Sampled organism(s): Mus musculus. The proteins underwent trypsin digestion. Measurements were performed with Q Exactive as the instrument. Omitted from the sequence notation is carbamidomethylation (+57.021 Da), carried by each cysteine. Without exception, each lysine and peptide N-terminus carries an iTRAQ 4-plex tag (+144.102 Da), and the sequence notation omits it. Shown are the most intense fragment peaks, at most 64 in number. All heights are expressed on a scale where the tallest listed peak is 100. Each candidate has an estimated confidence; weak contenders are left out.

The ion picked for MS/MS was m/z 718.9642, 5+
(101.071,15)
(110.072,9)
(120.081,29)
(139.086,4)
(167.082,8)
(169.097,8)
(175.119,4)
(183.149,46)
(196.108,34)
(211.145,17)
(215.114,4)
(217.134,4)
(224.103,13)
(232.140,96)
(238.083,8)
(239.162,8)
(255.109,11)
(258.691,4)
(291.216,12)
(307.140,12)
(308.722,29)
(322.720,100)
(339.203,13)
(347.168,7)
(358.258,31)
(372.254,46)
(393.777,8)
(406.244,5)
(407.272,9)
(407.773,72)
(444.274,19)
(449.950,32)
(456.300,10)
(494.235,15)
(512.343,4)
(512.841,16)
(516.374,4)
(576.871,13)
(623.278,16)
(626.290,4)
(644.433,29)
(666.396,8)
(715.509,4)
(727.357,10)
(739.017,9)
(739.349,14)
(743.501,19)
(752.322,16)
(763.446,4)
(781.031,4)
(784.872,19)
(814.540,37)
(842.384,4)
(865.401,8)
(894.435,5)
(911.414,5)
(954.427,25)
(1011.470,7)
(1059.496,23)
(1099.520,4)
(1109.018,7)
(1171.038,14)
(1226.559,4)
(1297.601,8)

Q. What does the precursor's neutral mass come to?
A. Applying (m/z − 1.00728) × 5 yields 3589.785 Da.

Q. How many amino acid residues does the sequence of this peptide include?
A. The peptide has 29 residues.

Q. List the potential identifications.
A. KVQVAPLQGS(ph)PPLSHDDRGFEVIEEFDGR (confidence 99%)

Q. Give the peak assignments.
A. 101.071 [immonium Q]; 110.072 [immonium H]; 120.081 [immonium F]; 169.097 [AP internal]; 175.119 [y1]; 183.149 [PL-CO internal]; 211.145 [PL internal]; 215.114 [y2-NH3]; 232.140 [y2]; 258.691 [b2++]; 322.720 [b3++]; 339.203 [PLQ internal]; 347.168 [y3]; 372.254 [b4++]; 407.773 [b5++]; 456.300 [b6++]; 494.235 [y4]; 512.841 [b7++]; 516.374 [b2]; 576.871 [b8++]; 623.278 [y5]; 644.433 [b3]; 715.509 [a4]; 727.357 [y12++]; 739.017 [y19+++]; 739.349 [y19+++ iso1]; 743.501 [b4]; 752.322 [y6]; 784.872 [y13++]; 814.540 [b5]; 842.384 [y14++]; 865.401 [y7]; 954.427 [y16++]; 1059.496 [y18++]; 1099.520 [y19-NH3++]; 1171.038 [y21-H3PO4++]; 1297.601 [y11]

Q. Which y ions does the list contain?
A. y1, y2, y3, y4, y5, y6, y7, y11, y12, y13, y14, y16, y18 and y19.

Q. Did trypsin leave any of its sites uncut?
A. Missed cleavages: 2; C-terminal to K1 and R18.

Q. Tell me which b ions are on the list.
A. b2, b3, b4, b5, b6, b7 and b8.

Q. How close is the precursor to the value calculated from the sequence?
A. The expected m/z is 718.9635, making the error +1.0 ppm.